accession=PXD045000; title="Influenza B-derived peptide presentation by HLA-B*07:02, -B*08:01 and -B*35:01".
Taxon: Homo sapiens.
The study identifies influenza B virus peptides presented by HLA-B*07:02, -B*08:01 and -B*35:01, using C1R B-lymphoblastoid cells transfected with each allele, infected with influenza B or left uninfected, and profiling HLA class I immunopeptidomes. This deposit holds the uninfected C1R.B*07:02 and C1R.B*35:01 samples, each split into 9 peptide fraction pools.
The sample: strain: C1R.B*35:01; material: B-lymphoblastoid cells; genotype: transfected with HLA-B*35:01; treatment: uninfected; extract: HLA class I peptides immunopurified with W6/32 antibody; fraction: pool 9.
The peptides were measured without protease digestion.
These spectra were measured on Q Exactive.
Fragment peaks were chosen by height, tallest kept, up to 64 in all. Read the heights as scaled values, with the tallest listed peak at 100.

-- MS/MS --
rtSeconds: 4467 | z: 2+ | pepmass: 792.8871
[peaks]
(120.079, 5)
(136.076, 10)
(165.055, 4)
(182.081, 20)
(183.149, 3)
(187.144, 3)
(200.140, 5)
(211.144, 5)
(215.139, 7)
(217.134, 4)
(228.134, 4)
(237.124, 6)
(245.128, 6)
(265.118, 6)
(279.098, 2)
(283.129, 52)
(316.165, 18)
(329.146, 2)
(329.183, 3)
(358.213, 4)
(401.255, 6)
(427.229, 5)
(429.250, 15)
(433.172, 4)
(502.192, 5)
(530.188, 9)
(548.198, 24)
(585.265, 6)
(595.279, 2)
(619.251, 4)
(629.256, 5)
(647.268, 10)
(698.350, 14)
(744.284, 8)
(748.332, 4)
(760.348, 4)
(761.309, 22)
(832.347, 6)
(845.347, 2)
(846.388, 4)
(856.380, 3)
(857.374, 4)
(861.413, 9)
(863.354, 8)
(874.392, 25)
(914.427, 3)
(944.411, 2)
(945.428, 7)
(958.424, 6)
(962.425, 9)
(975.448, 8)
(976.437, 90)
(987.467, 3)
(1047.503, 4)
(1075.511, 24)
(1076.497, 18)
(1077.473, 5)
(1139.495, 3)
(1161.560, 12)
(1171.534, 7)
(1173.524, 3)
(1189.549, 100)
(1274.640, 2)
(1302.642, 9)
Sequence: IPFAPGDYDVNITY
Certainty: high, 98%
Chemical formula: C75H105N15O23
Calculated mass: 1583.7508 Da
Matched intensity: 72%
Cleavages seen: 10 of 13
Observed mass: 1583.760 Da
Fragment ions: imm. F at 120.079, imm. Y at 136.076, y1 at 182.081, a2 at 183.149, internal IT-CO at 187.144, internal NI-CO at 200.140, b2 at 211.144, internal IT at 215.139, internal PF-CO at 217.134, internal NI at 228.134, internal PF at 245.128, y2-H2O at 265.118, internal DY at 279.098, y2 at 283.129, internal PFA at 316.165, internal DVN at 329.146, internal NIT at 329.183, b3 at 358.213, a4 at 401.255, b4 at 429.250, internal PGDY at 433.172, internal PGDYD at 548.198, internal PFAPGD at 585.265, internal PGDYDV at 647.268, b7 at 698.350, b8 at 861.413, b9-H2O at 958.424, b9 at 976.437, b10 at 1075.511, y10-NH3 at 1139.495, a11 at 1161.560, b11-H2O at 1171.534, b11 at 1189.549, a12 at 1274.640, b12 at 1302.642